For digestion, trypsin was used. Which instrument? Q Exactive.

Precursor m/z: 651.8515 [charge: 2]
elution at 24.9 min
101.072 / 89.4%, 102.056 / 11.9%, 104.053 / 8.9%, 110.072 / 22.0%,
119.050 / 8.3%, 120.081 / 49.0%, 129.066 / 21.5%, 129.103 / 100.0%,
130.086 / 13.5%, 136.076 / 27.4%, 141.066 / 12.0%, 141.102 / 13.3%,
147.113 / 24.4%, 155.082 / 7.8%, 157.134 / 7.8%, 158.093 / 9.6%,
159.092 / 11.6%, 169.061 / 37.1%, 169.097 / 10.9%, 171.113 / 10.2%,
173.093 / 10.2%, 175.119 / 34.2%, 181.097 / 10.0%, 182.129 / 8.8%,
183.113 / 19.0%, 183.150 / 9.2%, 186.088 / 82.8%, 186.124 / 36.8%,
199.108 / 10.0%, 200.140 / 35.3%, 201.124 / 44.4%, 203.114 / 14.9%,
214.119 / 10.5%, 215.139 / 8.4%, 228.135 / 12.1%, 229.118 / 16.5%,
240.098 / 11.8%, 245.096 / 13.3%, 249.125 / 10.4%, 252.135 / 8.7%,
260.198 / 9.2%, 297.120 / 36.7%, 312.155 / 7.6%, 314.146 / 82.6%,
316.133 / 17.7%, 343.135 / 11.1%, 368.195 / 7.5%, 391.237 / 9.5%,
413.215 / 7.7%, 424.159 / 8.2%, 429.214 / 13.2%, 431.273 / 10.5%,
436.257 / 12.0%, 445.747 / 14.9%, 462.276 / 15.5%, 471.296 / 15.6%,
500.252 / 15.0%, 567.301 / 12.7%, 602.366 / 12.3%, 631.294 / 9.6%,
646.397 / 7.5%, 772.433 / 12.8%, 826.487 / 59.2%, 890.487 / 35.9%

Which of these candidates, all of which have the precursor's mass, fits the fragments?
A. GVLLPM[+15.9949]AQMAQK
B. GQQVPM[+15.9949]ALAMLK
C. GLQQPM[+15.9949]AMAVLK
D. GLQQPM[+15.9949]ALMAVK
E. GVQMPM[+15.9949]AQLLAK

(B)
Matching b and y ions: 1 for A, 10 for B, 3 for C, 2 for D and 1 for E.

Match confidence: 99%
Peak annotations:
- 147.11: y_1 +K
- 260.20: y_2 +L
- 391.24: y_3 +M
- 462.28: y_4 +A
- 646.40: y_6 +AL
- 890.49: y_8 +PM[+15.9949]
- 445.75: y_8++
- 186.09: b_2 +GQ
- 314.15: b_3 +Q
- 413.22: b_4 +V
- 129.10: y_1-H2O
- 130.09: y_1-NH3
- 826.49: y_8-CH4SO
- 169.06: b_2-NH3
- 297.12: b_3-NH3
- 158.09: a_2
- 316.13: internal-PM[+15.9949]A
- 500.25: internal-PM[+15.9949]ALA
- 631.29: internal-PM[+15.9949]ALAM
- 101.07: Q immonium
- 104.05: M immonium